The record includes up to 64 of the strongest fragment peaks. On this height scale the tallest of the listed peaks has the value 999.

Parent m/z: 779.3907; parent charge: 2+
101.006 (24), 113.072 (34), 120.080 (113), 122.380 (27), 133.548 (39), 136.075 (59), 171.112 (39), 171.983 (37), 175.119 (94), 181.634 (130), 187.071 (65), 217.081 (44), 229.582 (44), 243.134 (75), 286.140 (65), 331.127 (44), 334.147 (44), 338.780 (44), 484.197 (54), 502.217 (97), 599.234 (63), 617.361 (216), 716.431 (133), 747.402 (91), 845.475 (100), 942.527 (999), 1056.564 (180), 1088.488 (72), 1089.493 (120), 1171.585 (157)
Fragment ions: 171.112 (b2), 175.119 (y1), 217.081 (int(DT)), 243.134 (int(EL)), 286.140 (b3), 331.127 (int(TDN)), 484.197 (b5-18), 502.217 (b5), 599.234 (b6-17), 617.361 (y5), 716.431 (y6), 845.475 (y7), 942.527 (y8), 1056.564 (y9), 1171.585 (y10)
Candidates, best first:
- LGDTDNPEVSELLR (confident, 99%)
Modifications: none
Calculated mass: 1556.7682 Da
Error: -0.9 ppm
Explained intensity: 71%
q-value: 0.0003

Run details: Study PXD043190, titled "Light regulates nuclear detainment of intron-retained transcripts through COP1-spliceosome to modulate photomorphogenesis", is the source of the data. Biological source: Arabidopsis thaliana. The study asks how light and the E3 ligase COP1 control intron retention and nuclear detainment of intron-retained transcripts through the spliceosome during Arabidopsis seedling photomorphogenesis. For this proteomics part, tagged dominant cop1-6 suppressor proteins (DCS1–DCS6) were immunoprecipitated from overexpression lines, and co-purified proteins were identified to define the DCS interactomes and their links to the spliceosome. Proteolytic enzyme: trypsin. Instrument used: Orbitrap Fusion. Fragmentation used: HCD.